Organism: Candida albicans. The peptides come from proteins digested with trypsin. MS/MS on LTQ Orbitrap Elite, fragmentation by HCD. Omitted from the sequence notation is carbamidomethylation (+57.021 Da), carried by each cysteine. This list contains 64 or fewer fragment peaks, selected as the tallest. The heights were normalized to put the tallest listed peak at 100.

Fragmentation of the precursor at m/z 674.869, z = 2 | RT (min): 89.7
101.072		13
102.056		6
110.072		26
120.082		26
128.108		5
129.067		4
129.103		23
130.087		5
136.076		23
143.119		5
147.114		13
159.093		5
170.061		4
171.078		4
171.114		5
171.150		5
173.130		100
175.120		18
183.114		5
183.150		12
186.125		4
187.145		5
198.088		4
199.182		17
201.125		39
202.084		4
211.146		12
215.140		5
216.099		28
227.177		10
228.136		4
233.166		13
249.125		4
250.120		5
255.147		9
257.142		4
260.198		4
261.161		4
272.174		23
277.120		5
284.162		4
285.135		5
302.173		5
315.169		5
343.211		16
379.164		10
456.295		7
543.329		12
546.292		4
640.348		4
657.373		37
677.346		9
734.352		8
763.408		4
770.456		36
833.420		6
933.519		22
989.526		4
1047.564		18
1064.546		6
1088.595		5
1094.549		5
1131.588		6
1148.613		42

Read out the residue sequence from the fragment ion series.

A neutral mass of 1347.723 Da follows from the precursor at m/z 674.869 with charge 2+.

y series read C-terminus first; origin at water plus a proton (19.018):
y1 175.120: +156.102 = R
y2 272.174: +97.054 = P
y3 343.211: +71.037 = A
y4 456.295: +113.084 = L/I
y5 543.329: +87.034 = S
y6 657.373: +114.044 = N
y7 770.456: +113.083 = L/I
y8 933.519: +163.063 = Y
y9 1047.564: +114.045 = N
y10 1148.613: +101.049 = T
End of the y ladder to MH+: 200.12 = tentatively L/I + S, or T + V, order unknown

b series, N-terminal end first, starting from the mass of a proton (1.007):
b2 201.125: +200.118 = tentatively L/I + S, or T + V, order unknown
b3 302.173: +101.048 = T

These steps get as far as {200.118}TNYLNSLAPR, leaving the gaps open. L stands for leucine or isoleucine, which have the same mass.

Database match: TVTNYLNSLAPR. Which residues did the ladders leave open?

200.118 Da is TV, whose residues add up to 200.116.
Peptide mass: 1347.715 Da (calculated).

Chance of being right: 99%
Ions assigned:
y1+ +R: 175.120
y2+ +P: 272.174
y3+ +A: 343.211
y4+ +L: 456.295
y5+ +S: 543.329
y6+ +N: 657.373
y7+ +L: 770.456
y8+ +Y: 933.519
y9+ +N: 1047.564
y10+ +T: 1148.613
b2+ +TV: 201.125
b3+ +T: 302.173
y2-NH3+: 255.147
y6-NH3+: 640.348
y10-NH3+: 1131.588
b2-H2O+: 183.114
b3-H2O+: 284.162
a2+: 173.130
internal TN-H2O: 198.088
internal NS: 202.084
internal TN: 216.099
internal LN: 228.136
internal VTN: 315.169
internal TNY: 379.164
immonium Y: 136.076